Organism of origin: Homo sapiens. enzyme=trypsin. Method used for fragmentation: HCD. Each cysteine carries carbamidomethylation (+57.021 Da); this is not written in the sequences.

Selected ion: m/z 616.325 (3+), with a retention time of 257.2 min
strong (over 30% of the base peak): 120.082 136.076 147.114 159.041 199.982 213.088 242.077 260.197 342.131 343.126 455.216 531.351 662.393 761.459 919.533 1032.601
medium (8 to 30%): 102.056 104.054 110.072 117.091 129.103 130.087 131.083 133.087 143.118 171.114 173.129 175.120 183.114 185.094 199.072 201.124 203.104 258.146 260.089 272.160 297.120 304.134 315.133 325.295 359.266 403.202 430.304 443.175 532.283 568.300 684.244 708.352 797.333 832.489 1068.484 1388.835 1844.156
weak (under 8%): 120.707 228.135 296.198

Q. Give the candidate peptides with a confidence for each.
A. [Carbamyl]-DTTPDELLSAVMTAVLK (prob. 0.99)

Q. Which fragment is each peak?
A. 102.056 = Imm-E | 104.054 = Imm-M | 129.103 = y1-18 | 130.087 = y1-17 | 143.118 = int AV-28 | 147.114 = y1 | 159.041 = b1 | 171.114 = int AV | 173.129 = int LS-28 | 183.114 = int LS-18 | 185.094 = int PD-28 | 201.124 = int LS | 203.104 = int TT | 213.088 = int PD | 242.077 = b2-18 | 258.146 = int SAV | 260.089 = b2 | 260.197 = y2 | 272.160 = int LSA | 304.134 = int MTA | 342.131 = int PDE | 343.126 = b3-18 | 359.266 = y3 | 403.202 = int AVMT | 430.304 = y4 | 443.175 = int TPDE | 455.216 = int PDEL | 531.351 = y5 | 568.300 = int PDELL | 662.393 = y6 | 684.244 = b6-18 | 761.459 = y7 | 797.333 = b7-18 | 832.489 = y8 | 919.533 = y9 | 1068.484 = b10-18

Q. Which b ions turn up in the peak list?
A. b1 and b2.

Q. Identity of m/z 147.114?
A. The m/z 147.114 peak is y1, meaning the last residue (K), charge 1+.

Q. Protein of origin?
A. 3-ketoacyl-CoA thiolase, peroxisomal (ACAA1, P09110), residues 58 to 74.